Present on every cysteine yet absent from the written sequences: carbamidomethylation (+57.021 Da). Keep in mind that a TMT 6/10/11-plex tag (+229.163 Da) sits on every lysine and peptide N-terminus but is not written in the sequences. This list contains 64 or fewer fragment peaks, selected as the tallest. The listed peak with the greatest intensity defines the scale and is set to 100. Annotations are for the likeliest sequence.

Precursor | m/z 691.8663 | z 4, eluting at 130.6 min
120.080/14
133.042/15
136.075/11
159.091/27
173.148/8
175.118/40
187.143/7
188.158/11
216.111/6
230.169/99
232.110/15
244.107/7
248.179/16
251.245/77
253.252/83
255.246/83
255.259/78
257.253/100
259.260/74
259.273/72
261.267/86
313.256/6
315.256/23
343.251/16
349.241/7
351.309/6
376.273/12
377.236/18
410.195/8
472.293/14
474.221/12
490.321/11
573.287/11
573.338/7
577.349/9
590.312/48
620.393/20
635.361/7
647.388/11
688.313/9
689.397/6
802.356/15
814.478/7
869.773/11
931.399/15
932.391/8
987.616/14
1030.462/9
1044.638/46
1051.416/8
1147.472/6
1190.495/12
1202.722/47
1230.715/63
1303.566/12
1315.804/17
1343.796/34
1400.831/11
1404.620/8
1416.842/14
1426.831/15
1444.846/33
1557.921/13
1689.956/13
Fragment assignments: immonium C(cam) at 133.04, immonium W at 159.09, y1 at 175.12, intact tag at 230.17, a1 at 315.26, b1 at 343.25, y6^2 at 410.20, b2 at 472.29, y3-NH3 at 474.22, y4-NH3 at 573.29, b3 at 573.34, y4 at 590.31, y5-NH3 at 688.31, y6-NH3 at 802.36, y7-NH3 at 931.40, b5 at 987.62, y8-NH3 at 1030.46, b6 at 1044.64, y9-NH3 at 1190.50, a7 at 1202.72, b7 at 1230.72, y10-NH3 at 1303.57, a8 at 1315.80, b8 at 1343.80, y11-NH3 at 1404.62, a9 at 1416.84, b9-H2O at 1426.83, b9 at 1444.85, b10 at 1557.92
Top hit: IETGKGWLTLCVENDVCRR
Confidence in the match: 99%
Other candidates: n/a
Modified residues: only the fixed ones
Molecular formula: C113[13C]8H200N32[15N]2O35S2
Monoisotopic mass: 2763.4566 Da
Error: -7.4 ppm
Share of listed intensity explained: 43%
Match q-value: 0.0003
Source protein: Uncharacterized protein (MGAL_10B007170, A0A8B6D801)
Location: 62-80
Taxon: Mytilus galloprovincialis
Neutral mass: 2763.436 Da
Residues whose order the peaks leave open: G4-K5, C11-E13, N14-D15, V16-R18

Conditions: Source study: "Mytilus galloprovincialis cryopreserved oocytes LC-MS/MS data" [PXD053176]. Sample species: Mytilus galloprovincialis. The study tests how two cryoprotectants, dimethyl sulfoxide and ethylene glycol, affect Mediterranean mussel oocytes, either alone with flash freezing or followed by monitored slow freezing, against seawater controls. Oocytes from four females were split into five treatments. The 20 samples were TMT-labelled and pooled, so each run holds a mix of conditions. Sample details: material: oocytes; multiplexed conditions: seawater control, DMSO 1.5 M, ethylene glycol 1.5 M, each cryoprotectant with flash freezing or monitored slow freezing; fraction: 7. Protease used: trypsin. The mass spectrometer used for acquisition was LTQ Orbitrap Elite.